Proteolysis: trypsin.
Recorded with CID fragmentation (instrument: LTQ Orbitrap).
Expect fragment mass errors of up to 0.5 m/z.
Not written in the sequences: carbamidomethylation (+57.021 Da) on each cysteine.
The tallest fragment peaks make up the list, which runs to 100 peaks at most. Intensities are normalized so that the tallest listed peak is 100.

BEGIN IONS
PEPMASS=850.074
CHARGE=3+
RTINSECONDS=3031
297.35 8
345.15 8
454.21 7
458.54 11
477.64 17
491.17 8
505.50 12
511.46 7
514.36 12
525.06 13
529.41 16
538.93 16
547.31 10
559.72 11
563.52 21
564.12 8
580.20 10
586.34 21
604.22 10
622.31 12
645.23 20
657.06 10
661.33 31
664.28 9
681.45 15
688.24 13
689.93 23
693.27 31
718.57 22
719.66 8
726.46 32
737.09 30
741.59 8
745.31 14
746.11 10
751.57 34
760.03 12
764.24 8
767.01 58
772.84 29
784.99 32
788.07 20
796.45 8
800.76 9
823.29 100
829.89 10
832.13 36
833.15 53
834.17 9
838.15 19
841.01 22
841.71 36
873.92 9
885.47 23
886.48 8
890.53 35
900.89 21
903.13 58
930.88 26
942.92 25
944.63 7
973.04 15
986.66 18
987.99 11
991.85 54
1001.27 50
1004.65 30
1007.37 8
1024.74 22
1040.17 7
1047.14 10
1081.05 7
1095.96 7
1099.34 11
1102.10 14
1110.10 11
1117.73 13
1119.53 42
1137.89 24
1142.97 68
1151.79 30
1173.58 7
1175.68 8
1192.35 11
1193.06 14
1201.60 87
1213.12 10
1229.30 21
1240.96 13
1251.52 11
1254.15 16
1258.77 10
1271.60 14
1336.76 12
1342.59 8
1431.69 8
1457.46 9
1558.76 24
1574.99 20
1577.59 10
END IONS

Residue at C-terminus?
Residue: lysine (K).

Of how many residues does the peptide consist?
22 amino acid residues.

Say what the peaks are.
345.15: y3 +VVK
547.31: y5 +DS
903.13: y8 +DLQ
1004.65: y9 +T
688.24: y12^2+ +EEL
1119.53: y20^2+
1193.06: y21^2+ +M(+15.99)
538.93: b4
1173.58: b10
772.84: b13^2+ +EEL
823.29: b14^2+ +T
1151.79: b20^2+
1201.60: b21^2+ +V
1142.97: b20-H2O^2+
1001.27: b8 or b17^2+

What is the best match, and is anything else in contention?
YM(+15.99)LDSDLFTAEELTDLQDSVVK (prob. 99%)